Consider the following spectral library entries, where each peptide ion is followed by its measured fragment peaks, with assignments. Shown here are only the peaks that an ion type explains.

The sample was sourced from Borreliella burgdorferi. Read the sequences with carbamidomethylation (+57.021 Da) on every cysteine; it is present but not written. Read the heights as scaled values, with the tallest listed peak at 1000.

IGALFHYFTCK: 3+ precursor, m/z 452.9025
[101.072, 167] <int. GA-CO>
[101.109, 26] <imm K>
[110.073, 1000] <imm H>
[120.082, 856] <imm F>
[129.067, 119] <int. GA>
[129.104, 764] <y1-H2O>
[130.088, 324] <y1-NH3>
[133.045, 360] <imm C(cam)>
[136.077, 211] <imm Y>
[143.119, 113] <a2>
[147.114, 474] <y1>
[157.135, 198] <int. AL-CO>
[171.115, 239] <b2>
[185.131, 76] <int. AL>
[214.159, 22] <a3>
[234.093, 28] <int. TC-CO>
[242.153, 507] <b3>
[257.142, 203] <int. FH-CO>
[262.089, 145] <int. TC>
[273.137, 189] <int. HY-CO>
[283.147, 75] <int. YF-CO>
[285.137, 570] <int. FH>
[289.136, 123] <y2-H2O>
[290.120, 89] <y2-NH3>
[301.132, 347] <int. HY>
[307.146, 722] <y2>
[311.142, 117] <int. YF>
[390.184, 33] <y3-H2O>
[398.220, 143] <int. LFH>
[408.195, 478] <y3>
[428.199, 197] <y6(2+)>
[448.203, 331] <int. FHY>
[501.729, 28] <y7(2+)>
[537.254, 108] <y4-H2O>
[549.252, 33] <int. HYFT>
[555.265, 423] <y4>
[561.292, 23] <int. LFHY>
[595.267, 37] <int. FHYF>
[700.320, 32] <y5-H2O>
[718.330, 582] <y5>
[837.386, 76] <y6-H2O>
[855.389, 337] <y6>
[1002.459, 175] <y7>
Confidence: 99%